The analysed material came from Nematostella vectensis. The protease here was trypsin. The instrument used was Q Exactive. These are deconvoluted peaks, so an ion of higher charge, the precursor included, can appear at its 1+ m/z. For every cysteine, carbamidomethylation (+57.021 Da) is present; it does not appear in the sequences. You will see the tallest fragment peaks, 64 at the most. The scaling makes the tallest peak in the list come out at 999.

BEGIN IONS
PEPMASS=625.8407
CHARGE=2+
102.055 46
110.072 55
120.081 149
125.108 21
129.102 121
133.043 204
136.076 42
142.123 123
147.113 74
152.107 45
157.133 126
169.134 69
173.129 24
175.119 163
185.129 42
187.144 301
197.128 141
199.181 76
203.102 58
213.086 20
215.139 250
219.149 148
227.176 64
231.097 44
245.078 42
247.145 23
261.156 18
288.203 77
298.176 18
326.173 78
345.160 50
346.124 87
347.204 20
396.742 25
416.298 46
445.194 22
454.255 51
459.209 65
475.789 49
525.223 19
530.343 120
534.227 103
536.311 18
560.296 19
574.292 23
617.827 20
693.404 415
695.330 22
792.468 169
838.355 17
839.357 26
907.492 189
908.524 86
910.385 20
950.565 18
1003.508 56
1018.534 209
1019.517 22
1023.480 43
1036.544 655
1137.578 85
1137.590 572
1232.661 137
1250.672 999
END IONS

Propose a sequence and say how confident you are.
LTEDVYNKLR
Confidence: 99%
Alternative assignments: none

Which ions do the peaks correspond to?
y1 = 175.119, y2 = 288.203, y3 = 416.298, y4 = 530.343, y5 = 693.404, y5²⁺ = 347.204, y6 = 792.468, y6²⁺ = 396.742, y7 = 907.492, y7²⁺ = 454.255, y8 = 1036.544, y9 = 1137.590, b2 = 215.139, b4 = 459.209, y8-H2O = 1018.534, y8-NH3 = 1019.517, y9-H2O²⁺ = 560.296, b2-H2O = 197.128, b3-H2O = 326.173, a2 = 187.144, precursor = 1250.672, internal TE-CO = 203.102, internal TE-H2O = 213.086, internal TE = 231.097, internal ED = 245.078, internal TED = 346.124, internal TEDV = 445.194, imm. E = 102.055, imm. Y = 136.076

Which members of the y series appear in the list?
y1, y2, y3, y4, y5, y6, y7, y8 and y9.

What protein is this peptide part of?
Uncharacterized protein (NEMVEDRAFT_v1g247512, A7SUN8), residues 139 to 148.